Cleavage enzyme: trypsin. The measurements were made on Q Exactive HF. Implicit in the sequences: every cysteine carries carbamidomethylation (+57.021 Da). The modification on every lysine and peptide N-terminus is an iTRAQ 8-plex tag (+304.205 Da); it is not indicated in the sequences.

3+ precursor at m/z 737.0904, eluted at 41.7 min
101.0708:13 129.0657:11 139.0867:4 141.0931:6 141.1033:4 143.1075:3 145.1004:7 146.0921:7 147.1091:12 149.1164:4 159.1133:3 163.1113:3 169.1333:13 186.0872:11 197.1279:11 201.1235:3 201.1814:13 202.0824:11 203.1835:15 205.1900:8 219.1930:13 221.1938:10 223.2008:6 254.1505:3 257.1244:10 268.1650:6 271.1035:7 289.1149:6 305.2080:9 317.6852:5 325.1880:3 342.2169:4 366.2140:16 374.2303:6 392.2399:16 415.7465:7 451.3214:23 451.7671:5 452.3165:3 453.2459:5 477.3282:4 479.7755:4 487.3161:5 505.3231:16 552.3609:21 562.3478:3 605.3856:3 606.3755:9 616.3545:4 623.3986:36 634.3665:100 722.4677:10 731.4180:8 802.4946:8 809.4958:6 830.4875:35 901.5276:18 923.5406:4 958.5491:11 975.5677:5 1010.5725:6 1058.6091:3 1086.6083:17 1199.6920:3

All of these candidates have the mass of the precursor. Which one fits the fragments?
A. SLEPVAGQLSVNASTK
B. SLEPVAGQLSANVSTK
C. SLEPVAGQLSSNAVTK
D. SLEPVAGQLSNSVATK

D
Matched fragment ions of the b and y series: 13 for A, 13 for B, 14 for C and 16 for D.

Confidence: 99%
Peaks accounted for:
  451.3214 y1
  552.3609 y2
  623.3986 y3
  722.4677 y4
  809.4958 y5
  923.5406 y6
  1010.5725 y7
  392.2399 b1
  505.3231 b2
  634.3665 b3
  731.4180 b4
  830.4875 b5
  901.5276 b6
  958.5491 b7
  1086.6083 b8
  1199.6920 b9
  605.3856 y3-18
  487.3161 b2-18
  616.3545 b3-18
  477.3282 a2
  606.3755 a3
  802.4946 a5
  1058.6091 a8
  129.0657 int AG
  169.1333 int PV-28
  186.0872 int GQ
  197.1279 int PV
  201.1235 int LS
  202.0824 int SN
  257.1244 int AGQ
  268.1650 int PVA
  271.1035 int SNS-18
  289.1149 int SNS
  453.2459 int PVAGQ
  101.0708 immonium Q
  305.2080 tag ion